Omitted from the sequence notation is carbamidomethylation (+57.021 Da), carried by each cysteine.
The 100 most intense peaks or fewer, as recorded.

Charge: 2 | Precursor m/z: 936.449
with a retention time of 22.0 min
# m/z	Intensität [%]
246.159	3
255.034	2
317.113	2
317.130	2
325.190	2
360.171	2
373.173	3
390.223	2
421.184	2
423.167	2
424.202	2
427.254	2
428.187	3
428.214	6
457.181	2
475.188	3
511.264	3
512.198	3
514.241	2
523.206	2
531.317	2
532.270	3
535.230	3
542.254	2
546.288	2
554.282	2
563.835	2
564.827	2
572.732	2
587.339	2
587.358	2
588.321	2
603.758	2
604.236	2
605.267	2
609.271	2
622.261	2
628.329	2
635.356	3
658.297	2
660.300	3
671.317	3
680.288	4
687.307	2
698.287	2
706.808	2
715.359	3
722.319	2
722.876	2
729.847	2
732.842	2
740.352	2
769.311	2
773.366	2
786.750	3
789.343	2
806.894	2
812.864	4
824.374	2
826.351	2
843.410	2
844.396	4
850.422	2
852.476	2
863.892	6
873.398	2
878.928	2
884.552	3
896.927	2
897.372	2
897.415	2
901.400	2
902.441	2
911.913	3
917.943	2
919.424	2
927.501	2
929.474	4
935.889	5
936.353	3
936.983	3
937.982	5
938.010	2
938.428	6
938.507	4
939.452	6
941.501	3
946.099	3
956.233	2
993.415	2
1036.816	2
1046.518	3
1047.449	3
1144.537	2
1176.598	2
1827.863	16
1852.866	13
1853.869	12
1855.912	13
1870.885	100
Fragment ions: -
Candidate peptides: not identified
Observed mass: 1870.883 Da

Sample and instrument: Sample species: Akkermansia muciniphila ATCC BAA-835. Sample conditions: strain: ATCC BAA-835; treatment: monoculture; medium: BHI base medium; material: cell pellet; time: 24 h. Proteins were digested with trypsin. Spectra from timsTOF Pro.